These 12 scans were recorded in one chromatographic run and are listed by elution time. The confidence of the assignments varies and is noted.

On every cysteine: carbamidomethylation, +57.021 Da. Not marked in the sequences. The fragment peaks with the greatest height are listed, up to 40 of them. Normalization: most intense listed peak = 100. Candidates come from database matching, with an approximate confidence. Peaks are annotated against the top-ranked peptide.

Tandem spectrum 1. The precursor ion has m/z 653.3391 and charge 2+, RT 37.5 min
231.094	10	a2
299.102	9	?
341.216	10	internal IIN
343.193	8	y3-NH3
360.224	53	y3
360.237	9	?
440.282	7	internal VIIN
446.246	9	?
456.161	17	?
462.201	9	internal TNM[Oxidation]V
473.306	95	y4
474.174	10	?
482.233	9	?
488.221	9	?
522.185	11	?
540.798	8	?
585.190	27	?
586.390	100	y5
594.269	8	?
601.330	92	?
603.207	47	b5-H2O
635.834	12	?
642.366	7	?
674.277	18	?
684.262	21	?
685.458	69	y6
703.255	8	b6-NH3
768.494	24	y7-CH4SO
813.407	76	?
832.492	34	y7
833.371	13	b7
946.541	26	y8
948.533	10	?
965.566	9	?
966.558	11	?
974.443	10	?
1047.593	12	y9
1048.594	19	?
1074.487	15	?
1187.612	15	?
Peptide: EETNM[Oxidation]VIINVK, probability 0.99
Elemental formula: C55H96N14O20S
Bond coverage: 7 of 10

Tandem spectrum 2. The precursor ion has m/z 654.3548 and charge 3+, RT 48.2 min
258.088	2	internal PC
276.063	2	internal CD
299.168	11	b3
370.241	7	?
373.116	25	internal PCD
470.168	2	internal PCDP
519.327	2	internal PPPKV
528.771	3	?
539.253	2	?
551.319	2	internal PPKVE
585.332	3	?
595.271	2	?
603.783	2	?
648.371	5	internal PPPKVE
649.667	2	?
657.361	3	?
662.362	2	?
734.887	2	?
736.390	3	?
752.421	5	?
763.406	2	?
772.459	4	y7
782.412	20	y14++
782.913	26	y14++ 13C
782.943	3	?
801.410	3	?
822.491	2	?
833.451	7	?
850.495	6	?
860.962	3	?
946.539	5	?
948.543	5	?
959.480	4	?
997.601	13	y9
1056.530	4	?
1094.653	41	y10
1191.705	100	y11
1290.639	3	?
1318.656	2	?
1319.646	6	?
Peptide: LQGVPCDPPPKVENAIVK, probability 0.90
Elemental formula: C87H145N23O26S
Bond coverage: 6 of 17

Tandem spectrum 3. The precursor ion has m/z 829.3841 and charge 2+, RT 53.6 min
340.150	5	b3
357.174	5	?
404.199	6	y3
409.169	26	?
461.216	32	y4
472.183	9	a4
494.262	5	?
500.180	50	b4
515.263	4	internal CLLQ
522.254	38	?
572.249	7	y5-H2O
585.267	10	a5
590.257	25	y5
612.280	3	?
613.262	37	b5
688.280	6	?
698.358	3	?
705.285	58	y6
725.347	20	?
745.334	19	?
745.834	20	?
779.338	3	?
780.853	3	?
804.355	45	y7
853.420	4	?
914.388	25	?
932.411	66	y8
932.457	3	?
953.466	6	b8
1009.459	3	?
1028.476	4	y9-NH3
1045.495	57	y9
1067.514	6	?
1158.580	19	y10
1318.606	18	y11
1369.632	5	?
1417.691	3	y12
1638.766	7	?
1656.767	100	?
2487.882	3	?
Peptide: [Gln->pyro-Glu]-QEVCLLQVDEGPCK, probability 0.99
Elemental formula: C69H112N18O25S2
Bond coverage: 10 of 13

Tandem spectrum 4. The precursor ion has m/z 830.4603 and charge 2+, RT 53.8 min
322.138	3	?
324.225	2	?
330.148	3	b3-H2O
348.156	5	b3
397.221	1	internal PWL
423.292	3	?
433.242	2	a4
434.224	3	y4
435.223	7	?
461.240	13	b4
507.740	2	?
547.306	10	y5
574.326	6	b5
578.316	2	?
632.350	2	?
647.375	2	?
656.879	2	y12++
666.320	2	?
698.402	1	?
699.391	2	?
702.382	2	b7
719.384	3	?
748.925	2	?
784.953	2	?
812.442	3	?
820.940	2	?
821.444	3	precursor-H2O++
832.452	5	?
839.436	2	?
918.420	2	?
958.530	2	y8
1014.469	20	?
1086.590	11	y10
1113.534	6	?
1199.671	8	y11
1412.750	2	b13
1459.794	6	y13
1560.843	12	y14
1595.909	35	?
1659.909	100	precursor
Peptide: VTM[Oxidation]IIGAKPWLADTK, probability 0.99
Elemental formula: C76H126N18O21S
Bond coverage: 9 of 14

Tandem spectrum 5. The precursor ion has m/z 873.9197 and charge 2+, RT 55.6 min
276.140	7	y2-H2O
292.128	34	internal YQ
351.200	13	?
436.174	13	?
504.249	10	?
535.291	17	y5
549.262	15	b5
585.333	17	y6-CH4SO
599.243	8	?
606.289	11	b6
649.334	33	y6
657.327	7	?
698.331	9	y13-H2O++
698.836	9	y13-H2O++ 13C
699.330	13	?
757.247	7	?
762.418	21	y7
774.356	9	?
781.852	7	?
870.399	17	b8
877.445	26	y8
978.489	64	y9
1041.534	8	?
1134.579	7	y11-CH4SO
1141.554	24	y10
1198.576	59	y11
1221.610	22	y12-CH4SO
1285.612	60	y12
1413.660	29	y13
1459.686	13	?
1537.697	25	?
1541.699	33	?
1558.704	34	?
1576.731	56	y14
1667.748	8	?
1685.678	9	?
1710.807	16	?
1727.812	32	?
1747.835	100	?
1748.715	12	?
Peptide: GIYQSGYTDINGALM[Oxidation]K, probability 0.99
Elemental formula: C76H119N19O26S
Bond coverage: 10 of 15

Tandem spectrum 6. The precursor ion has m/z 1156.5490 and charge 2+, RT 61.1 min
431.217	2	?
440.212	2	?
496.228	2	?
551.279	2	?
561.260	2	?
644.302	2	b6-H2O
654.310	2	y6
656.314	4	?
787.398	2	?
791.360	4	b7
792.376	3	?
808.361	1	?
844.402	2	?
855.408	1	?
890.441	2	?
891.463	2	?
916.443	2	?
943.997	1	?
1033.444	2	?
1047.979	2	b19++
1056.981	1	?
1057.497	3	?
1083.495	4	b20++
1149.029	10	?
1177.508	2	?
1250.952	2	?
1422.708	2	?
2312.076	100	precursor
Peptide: TVMTQTEVTATCVVHSAYDAK, probability 0.90
Elemental formula: C97H158N26O35S2
Bond coverage: 4 of 20

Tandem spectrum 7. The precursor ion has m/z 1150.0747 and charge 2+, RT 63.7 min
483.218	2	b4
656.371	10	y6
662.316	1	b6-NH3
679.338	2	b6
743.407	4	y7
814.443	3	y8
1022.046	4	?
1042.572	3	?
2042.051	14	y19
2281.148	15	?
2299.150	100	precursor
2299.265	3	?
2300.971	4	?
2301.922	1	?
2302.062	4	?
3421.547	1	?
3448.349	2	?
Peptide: QEPQPVYSETVNLASPPVSTR, probability 0.90
Elemental formula: C100H159N27O35
Bond coverage: 6 of 20

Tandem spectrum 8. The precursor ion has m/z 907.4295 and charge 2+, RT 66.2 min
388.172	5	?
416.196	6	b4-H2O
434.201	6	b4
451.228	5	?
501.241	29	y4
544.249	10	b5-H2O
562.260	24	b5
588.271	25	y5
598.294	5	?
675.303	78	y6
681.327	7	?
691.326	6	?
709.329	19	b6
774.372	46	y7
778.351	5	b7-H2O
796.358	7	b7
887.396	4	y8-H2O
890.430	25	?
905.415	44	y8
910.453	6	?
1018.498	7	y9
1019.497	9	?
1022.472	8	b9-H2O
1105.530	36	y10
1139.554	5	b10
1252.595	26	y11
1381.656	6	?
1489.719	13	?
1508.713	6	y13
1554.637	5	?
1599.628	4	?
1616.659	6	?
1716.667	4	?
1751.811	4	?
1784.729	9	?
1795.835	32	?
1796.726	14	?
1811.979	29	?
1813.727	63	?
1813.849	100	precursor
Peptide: FGTQQFSIMVSSPDNR, probability 0.99
Elemental formula: C78H120N22O26S
Bond coverage: 10 of 15

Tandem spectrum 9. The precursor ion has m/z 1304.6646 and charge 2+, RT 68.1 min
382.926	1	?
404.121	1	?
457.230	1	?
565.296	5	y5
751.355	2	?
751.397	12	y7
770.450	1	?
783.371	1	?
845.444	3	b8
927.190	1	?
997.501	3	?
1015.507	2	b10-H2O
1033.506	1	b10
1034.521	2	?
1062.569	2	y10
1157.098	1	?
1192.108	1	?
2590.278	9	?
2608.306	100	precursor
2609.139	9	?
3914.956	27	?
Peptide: VEATVMTLTSPSSQNPTLSVSTTTR, probability 0.60 or something else, probability 0.40

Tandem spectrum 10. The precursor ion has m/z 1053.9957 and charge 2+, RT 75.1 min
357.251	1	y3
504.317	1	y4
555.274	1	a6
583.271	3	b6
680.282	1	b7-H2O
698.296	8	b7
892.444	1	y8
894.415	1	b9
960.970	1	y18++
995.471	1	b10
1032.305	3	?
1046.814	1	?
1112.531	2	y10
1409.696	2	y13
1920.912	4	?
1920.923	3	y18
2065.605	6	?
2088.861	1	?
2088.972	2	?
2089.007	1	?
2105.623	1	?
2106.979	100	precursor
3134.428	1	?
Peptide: GEGPELDPVTGYSGEDFPLK, probability 0.90
Elemental formula: C94H139N21O34
Bond coverage: 8 of 19
Protein match: Neural cell adhesion molecule L1 (l1cama, A0A8K9X6J6)

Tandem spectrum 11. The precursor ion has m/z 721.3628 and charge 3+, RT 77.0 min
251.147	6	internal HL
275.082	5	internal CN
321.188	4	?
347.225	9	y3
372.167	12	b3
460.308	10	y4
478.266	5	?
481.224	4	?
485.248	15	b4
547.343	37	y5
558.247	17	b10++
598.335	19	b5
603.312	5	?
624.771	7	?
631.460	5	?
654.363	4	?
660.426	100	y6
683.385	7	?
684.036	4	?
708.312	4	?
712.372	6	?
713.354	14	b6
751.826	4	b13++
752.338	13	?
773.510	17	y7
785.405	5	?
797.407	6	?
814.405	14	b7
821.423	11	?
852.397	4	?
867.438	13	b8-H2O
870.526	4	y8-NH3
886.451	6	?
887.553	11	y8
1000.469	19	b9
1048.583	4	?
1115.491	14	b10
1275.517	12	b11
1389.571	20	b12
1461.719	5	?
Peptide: AYHLLDTADDCNLLSITVK, probability 0.99
Elemental formula: C94H152N24O32S
Bond coverage: 13 of 18

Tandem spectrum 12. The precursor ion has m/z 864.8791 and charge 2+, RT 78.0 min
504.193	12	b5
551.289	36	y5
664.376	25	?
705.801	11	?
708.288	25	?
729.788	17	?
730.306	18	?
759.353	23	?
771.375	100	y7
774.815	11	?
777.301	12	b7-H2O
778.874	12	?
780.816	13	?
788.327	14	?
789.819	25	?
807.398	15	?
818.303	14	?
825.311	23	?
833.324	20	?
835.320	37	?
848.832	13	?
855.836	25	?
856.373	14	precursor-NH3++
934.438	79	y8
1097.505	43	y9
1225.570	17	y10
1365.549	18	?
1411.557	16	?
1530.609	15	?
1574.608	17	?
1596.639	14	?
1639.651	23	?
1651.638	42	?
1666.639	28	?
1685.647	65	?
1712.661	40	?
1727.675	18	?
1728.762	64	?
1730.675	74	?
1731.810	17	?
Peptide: ASSEEQYYGYTGAFR, probability 0.90
Elemental formula: C77H105N19O27
Bond coverage: 5 of 14

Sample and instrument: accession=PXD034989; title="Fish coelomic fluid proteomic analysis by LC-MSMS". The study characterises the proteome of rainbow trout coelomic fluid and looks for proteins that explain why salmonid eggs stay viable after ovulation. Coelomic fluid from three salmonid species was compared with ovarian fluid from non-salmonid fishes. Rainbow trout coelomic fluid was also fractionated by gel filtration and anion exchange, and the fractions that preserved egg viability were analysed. Digestion of the proteins employed trypsin. Mass spectrometer used: timsTOF Pro.